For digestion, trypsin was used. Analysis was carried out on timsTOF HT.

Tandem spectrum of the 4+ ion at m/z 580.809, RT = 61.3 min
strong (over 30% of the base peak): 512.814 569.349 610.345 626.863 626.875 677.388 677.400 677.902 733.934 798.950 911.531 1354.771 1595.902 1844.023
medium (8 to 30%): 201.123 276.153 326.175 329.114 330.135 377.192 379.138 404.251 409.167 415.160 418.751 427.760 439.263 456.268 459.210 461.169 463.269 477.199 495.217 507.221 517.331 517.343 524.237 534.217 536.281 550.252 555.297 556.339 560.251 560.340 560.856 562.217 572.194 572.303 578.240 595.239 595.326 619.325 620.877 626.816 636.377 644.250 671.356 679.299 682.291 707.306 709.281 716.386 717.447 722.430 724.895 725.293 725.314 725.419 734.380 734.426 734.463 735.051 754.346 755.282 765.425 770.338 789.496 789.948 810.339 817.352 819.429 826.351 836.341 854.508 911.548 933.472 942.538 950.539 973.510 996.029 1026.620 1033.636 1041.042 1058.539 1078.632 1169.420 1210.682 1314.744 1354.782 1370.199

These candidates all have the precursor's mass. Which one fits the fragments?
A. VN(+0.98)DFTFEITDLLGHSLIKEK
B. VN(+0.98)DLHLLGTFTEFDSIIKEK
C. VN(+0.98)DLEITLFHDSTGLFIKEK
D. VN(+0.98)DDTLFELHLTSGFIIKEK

Answer A: VN(+0.98)DFTFEITDLLGHSLIKEK.

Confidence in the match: confident
Marked peaks:
  677.39 y(12)++
  626.86 y(11)++
  569.35 y(10)++
  1595.90 y(14)
  911.53 y(8)
  1844.02 y(16)
  512.81 y(9)++
  733.93 y(13)++
  725.31 b(6)
  707.31 b(6)-H2O
  456.27 y(8)++
  517.33 y(4)
  418.75 y(7)-H2O++
  550.25 a(5)
  578.24 b(5)
  276.15 y(2)
  836.34 b(7)-H2O
  789.95 y(14)-NH3++
  725.42 y(13)-NH3++
  560.34 y(10)-H2O++
  996.03 y(17)++
  427.76 y(7)++
  477.20 b(4)
  330.14 b(3)
  404.25 y(3)
  717.45 y(6)
  854.51 y(7)
  459.21 internal EITD